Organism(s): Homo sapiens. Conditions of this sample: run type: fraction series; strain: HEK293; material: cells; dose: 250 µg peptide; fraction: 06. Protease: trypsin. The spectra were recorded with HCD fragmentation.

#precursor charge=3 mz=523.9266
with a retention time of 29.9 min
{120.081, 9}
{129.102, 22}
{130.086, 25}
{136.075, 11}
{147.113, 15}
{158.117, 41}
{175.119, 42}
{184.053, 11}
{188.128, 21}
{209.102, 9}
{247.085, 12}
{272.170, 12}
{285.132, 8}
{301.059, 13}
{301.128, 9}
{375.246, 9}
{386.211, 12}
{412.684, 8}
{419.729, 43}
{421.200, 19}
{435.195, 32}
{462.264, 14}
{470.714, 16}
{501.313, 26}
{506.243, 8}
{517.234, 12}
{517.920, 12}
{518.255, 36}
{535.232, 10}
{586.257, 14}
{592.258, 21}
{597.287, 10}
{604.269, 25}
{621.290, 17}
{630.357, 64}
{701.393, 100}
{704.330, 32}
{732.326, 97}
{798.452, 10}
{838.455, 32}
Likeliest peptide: RDGTSSQHAENLVR, probability 99%
Chemical formula: C62H104N24O24 | Precursor mass error: -4.8 ppm | Share of listed intensity explained: 66% | Bonds covered: 8 of 13 | Species: Homo sapiens | Order taken from the database: R1-S5, L12-V13
Assignments: 175.119 (y(1)), 209.102 (int. HA), 419.729 (y(7)^2+), 435.195 (b(8)^2+), 470.714 (b(9)^2+), 501.313 (y(4)), 517.234 (b(5)), 517.920 (precursor-18^3+), 518.255 (precursor-17^3+), 535.232 (b(10)^2+), 586.257 (b(6)-18), 592.258 (b(11)^2+), 604.269 (b(6)), 630.357 (y(5)), 701.393 (y(6)), 704.330 (a(7)), 732.326 (b(7)), 838.455 (y(7))